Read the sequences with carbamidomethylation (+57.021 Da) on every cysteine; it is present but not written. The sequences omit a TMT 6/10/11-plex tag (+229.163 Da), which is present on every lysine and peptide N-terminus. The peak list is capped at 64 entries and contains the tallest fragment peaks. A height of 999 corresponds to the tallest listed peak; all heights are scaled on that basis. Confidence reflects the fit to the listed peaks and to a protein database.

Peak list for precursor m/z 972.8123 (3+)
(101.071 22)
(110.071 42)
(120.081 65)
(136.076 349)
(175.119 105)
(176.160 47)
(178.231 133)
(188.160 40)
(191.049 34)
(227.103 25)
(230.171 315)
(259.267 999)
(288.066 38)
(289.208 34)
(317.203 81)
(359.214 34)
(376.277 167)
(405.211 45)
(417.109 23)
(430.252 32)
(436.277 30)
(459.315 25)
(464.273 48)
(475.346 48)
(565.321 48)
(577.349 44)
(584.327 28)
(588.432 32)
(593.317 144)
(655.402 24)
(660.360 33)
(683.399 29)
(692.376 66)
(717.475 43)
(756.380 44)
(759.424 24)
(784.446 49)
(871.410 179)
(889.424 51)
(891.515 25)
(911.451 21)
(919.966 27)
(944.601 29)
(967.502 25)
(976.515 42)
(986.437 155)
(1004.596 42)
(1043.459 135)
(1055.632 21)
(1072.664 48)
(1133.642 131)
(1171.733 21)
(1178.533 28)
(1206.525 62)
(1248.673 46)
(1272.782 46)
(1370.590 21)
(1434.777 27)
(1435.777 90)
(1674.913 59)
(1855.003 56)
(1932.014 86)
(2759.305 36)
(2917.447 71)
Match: SFEYDN[Deamidated]GYYISVDEIKETER
Assignment confidence: 0.99
Could also be: n/a
Mods: deamidation on N6 | Molecular formula: C125[13C]8H196N26[15N]2O45 | Mass error: +1.1 ppm | Explained intensity: 43% | Bonds covered: 15 of 19 | Protein: Quinol oxidase subunit 1 (qoxB, P34956) | Protein positions: 626-645 | Species: Bacillus subtilis | Observed mass: 2915.415 Da | Order not fixed by the main ion series: Y9-I10, S11-V12, K16-E17, T18-E19
Annotation:
136.076: Imm-Y
230.171: whole tag
871.410: b5
986.437: b6
593.317: b3
1043.459: b7
1133.642: y7
175.119: y1
317.203: b1
120.081: Imm-F
1206.525: b8
565.321: a3
464.273: b2
1248.673: y8
405.211: y3
756.380: b4
1004.596: y6
289.208: a1
436.277: a2
1178.533: a8
1434.777: y10
891.515: y5

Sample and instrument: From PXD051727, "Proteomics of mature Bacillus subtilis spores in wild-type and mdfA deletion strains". The sample derives from Bacillus subtilis PY79. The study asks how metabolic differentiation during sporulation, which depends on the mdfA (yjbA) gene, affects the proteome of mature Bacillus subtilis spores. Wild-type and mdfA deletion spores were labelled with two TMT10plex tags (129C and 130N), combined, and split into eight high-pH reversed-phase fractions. Sample details: strain: PY79; material: mature spores; extract: high pH reversed-phase peptide fraction; fraction: 2. Protease: trypsin. MS instrument: Orbitrap Fusion.